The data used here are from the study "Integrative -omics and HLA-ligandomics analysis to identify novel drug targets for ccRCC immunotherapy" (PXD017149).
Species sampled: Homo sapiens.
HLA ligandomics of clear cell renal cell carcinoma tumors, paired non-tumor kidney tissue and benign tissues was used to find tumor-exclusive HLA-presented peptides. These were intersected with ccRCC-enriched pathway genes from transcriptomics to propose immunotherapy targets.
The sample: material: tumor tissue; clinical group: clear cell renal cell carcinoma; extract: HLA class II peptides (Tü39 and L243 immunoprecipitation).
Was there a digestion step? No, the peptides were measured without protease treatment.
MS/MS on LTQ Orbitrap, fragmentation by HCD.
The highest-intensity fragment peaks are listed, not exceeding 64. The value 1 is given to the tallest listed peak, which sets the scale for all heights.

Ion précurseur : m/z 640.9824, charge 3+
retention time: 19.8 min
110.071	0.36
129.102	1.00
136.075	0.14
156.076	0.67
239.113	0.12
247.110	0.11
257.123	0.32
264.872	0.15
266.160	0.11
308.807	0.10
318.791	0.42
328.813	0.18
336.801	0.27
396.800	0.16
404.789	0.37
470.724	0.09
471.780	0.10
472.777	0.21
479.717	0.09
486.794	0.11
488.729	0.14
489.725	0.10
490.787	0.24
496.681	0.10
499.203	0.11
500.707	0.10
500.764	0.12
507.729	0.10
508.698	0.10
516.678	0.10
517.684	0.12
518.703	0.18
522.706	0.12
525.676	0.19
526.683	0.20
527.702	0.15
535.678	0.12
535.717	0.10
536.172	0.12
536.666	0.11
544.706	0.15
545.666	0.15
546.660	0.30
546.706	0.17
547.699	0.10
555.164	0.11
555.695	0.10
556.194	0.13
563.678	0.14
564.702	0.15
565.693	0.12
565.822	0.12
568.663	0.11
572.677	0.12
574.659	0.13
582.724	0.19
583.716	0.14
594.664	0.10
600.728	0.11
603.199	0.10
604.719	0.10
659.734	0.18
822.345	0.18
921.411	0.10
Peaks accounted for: y1+ at 156.076, y2+ at 257.123, y7+ at 822.345, y8+ at 921.411, b8++ at 500.764, y2-H2O+ at 239.113, imm. H at 110.071, imm. Y at 136.075
Rank 1: KADYEKHKVYACEVTH
Confidence in the match: 90%
Other possibilities: none found
Calculated monoisotopic mass: 1919.9200 Da
Precursor mass error: +2.8 ppm
Backbone bonds with an ion: 4 of 15
Order not fixed by the main ion series: K1-K8, Y10-V14